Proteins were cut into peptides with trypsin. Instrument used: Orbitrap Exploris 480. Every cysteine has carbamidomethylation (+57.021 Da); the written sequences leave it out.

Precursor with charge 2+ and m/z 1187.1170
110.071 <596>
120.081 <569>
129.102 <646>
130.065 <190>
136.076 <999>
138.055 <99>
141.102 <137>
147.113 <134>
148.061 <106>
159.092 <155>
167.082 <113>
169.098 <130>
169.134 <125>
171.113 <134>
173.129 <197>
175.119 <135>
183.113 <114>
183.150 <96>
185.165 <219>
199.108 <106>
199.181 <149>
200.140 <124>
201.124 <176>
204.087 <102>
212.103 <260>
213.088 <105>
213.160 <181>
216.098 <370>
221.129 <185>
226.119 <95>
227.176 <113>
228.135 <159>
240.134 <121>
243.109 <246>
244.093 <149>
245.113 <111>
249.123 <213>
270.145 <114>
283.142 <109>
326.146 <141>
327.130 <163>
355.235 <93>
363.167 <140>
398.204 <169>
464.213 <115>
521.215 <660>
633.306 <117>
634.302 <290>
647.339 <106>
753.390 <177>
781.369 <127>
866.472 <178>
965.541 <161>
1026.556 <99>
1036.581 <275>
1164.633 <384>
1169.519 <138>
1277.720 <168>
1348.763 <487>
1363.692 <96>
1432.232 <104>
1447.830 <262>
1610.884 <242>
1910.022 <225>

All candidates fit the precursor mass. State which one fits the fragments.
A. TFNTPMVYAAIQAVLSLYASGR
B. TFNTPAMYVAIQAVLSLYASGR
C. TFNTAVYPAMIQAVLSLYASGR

TFNTPAMYVAIQAVLSLYASGR, labeled B. Matching b and y ions: 12 for A, 14 for B and 11 for C.

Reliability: near certain
Fragment annotation:
* 120.081 = imm(F)
* 136.076 = imm(Y)
* 175.119 = y1
* 216.098 = ASG internal
* 221.129 = a2
* 249.123 = b2
* 270.145 = TPA internal
* 363.167 = b3
* 464.213 = b4
* 633.306 = PAMYVA internal
* 753.390 = y7
* 866.472 = y8
* 965.541 = y9
* 1036.581 = y10
* 1164.633 = y11
* 1277.720 = y12
* 1348.763 = y13
* 1447.830 = y14
* 1610.884 = y15
* 1910.022 = y18